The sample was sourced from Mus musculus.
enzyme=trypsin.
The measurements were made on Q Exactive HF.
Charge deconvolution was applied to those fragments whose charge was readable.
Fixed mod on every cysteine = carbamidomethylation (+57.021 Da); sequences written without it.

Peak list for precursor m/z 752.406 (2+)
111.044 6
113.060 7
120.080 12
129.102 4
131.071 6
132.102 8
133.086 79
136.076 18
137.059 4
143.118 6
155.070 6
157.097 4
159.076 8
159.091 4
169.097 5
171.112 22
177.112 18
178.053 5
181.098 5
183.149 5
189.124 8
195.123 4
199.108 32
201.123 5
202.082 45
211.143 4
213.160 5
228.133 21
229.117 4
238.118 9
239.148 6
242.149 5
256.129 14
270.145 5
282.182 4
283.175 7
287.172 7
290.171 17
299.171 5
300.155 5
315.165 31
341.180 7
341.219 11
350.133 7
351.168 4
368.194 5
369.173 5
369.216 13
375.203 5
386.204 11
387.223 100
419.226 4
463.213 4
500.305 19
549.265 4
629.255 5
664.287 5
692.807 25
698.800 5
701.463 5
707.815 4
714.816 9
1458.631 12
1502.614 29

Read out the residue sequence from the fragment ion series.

The neutral mass of the precursor (m/z 752.406, 2+) is 1502.797 Da.

From a start of water plus a proton (19.018), the y ions read from the C-terminal end:
y1 132.102: +113.084 = L/I
y2 189.124: +57.022 = G
y3 290.171: +101.047 = T
y4 387.223: +97.052 = P
y5 500.305: +113.082 = L/I
Delta (MH+ - last y): 1003.50 = a gap of unknown composition

b ions in order from the N-terminus, measured from a proton (1.007):
b2 202.082: +201.075 = a gap (could be N + S, in either order)
b3 315.165: +113.083 = L/I
b4 386.204: +71.039 = A
b5 549.265: +163.061 = Y
b6 664.287: +115.022 = D

The complement of y 500.305 lies 340.22 from b 664.287: a gap of unknown composition

Result: <201.075>LAYD<340.22>LPTGL, incomplete where a mass is shown. L stands for leucine or isoleucine, which have the same mass.

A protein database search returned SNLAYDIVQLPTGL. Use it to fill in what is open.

201.075 = SN (calculated 201.075)
340.22 = IVQ (calculated 340.211)
Whole peptide: calculated 1502.798 Da, measured 1502.797.

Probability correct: 0.99
Peak assignments: 132.102 is y1 | 136.076 is Imm-Y | 171.112 is y2-H2O | 189.124 is y2 | 202.082 is b2 | 238.118 is internal PTG-H2O | 256.129 is internal PTG | 287.172 is a3 | 290.171 is y3 | 299.171 is internal NLA | 315.165 is b3 | 341.219 is internal IVQ | 350.133 is internal AYD | 368.194 is b4-H2O | 369.173 is b4-NH3 | 369.216 is y4-H2O | 386.204 is b4 | 387.223 is y4 | 500.305 is y5 | 549.265 is b5 | 664.287 is b6